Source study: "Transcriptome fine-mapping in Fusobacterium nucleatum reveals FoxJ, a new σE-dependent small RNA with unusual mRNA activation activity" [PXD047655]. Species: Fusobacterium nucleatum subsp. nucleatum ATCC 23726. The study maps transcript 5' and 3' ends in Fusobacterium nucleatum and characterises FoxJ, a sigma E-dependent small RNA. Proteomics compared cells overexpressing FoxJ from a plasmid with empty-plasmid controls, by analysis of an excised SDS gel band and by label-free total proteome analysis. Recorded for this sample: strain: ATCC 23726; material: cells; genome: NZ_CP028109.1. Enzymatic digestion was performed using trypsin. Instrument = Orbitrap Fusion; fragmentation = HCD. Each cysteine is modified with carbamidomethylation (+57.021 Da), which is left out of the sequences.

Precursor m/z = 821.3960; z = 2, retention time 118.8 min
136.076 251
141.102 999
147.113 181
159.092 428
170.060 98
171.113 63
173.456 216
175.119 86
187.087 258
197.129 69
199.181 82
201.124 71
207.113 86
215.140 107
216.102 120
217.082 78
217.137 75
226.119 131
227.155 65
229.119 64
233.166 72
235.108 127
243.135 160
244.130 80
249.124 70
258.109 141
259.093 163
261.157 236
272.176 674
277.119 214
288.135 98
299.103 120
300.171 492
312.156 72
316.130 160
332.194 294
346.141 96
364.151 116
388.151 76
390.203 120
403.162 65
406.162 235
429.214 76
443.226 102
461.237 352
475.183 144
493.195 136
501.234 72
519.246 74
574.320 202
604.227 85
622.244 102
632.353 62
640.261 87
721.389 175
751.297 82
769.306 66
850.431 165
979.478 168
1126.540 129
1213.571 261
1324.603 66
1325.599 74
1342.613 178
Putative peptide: IWESFEEFLEANK 0.99
Chemical formula: C77H108N16O24 | Calculated monoisotopic mass: 1640.7722 Da | Precursor error: +3.2 ppm | Cleavages seen: 11 of 12 | Residues whose order the peaks leave open: I1-W2
Peak annotations: {"147.113": "y1", "159.092": "imm. W", "207.113": "SF-CO internal", "215.140": "LE-CO internal", "217.082": "ES internal", "235.108": "SF internal", "243.135": "LE internal", "244.130": "y2-NH3", "249.124": "FE-CO internal", "259.093": "EE internal", "261.157": "y2", "272.176": "a2", "277.119": "FE internal", "288.135": "WE-CO internal", "300.171": "b2", "316.130": "WE internal", "332.194": "y3", "346.141": "ESF-H2O internal", "364.151": "ESF internal", "388.151": "FEE-H2O internal", "390.203": "EFL internal", "403.162": "WES internal", "406.162": "FEE internal", "429.214": "b3", "443.226": "y4-H2O", "461.237": "y4", "493.195": "ESFE internal", "519.246": "EEFL internal", "574.320": "y5", "721.389": "y6", "850.431": "y7", "979.478": "y8", "1126.540": "y9", "1213.571": "y10", "1324.603": "y11-H2O", "1325.599": "y11-NH3", "1342.613": "y11"}